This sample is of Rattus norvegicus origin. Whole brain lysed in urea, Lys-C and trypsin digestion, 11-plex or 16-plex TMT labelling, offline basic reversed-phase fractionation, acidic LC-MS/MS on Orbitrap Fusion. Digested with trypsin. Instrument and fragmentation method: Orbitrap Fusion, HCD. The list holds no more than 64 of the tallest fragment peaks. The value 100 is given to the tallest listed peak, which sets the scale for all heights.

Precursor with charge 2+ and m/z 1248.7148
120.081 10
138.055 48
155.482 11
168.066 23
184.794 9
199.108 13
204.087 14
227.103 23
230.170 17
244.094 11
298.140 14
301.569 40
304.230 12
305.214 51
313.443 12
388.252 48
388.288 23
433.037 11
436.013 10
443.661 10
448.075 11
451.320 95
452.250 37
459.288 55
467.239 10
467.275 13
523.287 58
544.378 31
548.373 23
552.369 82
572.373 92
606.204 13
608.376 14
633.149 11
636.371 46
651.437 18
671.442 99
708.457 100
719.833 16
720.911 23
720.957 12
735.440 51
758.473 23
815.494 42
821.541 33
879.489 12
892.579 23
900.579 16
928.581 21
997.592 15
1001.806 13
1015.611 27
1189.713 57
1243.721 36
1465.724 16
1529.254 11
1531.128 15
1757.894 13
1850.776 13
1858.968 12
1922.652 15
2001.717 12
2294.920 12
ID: (tmtpro)-M(ox)ALVSGISLDPEAAIGVTK(tmtpro) (prob. 99%)
Monoisotopic mass: 2495.4166 Da
Explained intensity: 62%
Protein: Syntaxin 16 (Stx16, D3Z9R7)
Taxon: Rattus norvegicus
Residues whose order the peaks leave open: S5-G6, I7-D10, P11-A13
Marked peaks:
298.14: int(PEA)
305.21: intact tag
451.32: y1+
452.25: b1+
459.29: b2-CH4SO+
523.29: b2+
552.37: y2+
572.37: b3-CH4SO+
608.38: a3+
636.37: b3+
651.44: y3+
671.44: b4-CH4SO+
708.46: y4+
735.44: b4+
758.47: b5-CH4SO+
815.49: b6-CH4SO+
821.54: y5+
879.49: b6+
892.58: y6+
928.58: b7-CH4SO+
1015.61: b8-CH4SO+
1189.71: y9+
1243.72: b10-CH4SO+